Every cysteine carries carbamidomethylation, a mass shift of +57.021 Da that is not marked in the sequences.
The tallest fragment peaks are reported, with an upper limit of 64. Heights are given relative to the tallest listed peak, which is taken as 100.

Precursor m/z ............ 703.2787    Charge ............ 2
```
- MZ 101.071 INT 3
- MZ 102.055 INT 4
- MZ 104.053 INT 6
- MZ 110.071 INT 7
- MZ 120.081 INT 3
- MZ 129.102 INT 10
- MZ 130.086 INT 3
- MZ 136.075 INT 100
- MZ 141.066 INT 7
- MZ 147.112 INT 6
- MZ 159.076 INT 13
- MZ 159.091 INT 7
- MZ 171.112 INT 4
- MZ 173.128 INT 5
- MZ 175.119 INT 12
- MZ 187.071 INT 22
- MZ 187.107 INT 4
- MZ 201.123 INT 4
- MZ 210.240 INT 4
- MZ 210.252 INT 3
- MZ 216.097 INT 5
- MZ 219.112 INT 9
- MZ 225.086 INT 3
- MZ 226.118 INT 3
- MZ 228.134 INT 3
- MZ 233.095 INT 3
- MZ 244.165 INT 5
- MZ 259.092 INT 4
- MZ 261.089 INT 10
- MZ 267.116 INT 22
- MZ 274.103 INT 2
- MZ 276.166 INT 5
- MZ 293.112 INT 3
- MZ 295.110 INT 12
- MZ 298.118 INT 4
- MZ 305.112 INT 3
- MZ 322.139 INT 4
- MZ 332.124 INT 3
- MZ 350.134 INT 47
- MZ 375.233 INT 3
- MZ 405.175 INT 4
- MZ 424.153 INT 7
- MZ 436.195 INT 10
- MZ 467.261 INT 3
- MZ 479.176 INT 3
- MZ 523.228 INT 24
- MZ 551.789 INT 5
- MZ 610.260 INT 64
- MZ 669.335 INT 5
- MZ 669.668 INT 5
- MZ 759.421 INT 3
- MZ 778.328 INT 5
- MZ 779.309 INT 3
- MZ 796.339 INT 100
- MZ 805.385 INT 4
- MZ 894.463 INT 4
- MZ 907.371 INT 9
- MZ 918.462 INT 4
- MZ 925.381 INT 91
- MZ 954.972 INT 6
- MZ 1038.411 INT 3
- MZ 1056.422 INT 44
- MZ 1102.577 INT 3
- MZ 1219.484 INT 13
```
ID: GEYMEWSSCTR
Conf.: 99%
Competing matches: none in contention
Molecular formula: C58H84N16O21S2; Precursor mass error: -0.7 ppm; Bond coverage: 9 of 10; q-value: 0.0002; From protein: Coadhesin-like (LOC116291854, A0A6P8HJ95); Measured neutral mass: 1404.543 Da
Peaks accounted for:
- 175.119: y1
- 276.166: y2
- 436.195: y3
- 523.228: y4
- 610.260: y5
- 796.339: y6
- 925.381: y7
- 1056.422: y8
- 1219.484: y9
- 187.071: b2
- 350.134: b3
- 778.328: y6-H2O
- 779.309: y6-NH3
- 907.371: y7-H2O
- 1038.411: y8-H2O
- 332.124: b3-H2O
- 159.076: a2
- 322.139: a3
- 233.095: int. ME-CO
- 261.089: int. ME
- 267.116: int. YM-CO
- 293.112: int. EY
- 295.110: int. YM
- 424.153: int. EYM
- 102.055: imm. E
- 104.053: imm. M
- 136.075: imm. Y
- 159.091: imm. W

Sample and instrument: The sample originates from Actinia fragacea. Recorded for this sample: extract: SDT buffer protein extract, trypsin digest. For digestion, trypsin was used. The mass spectrometer was Q Exactive HF.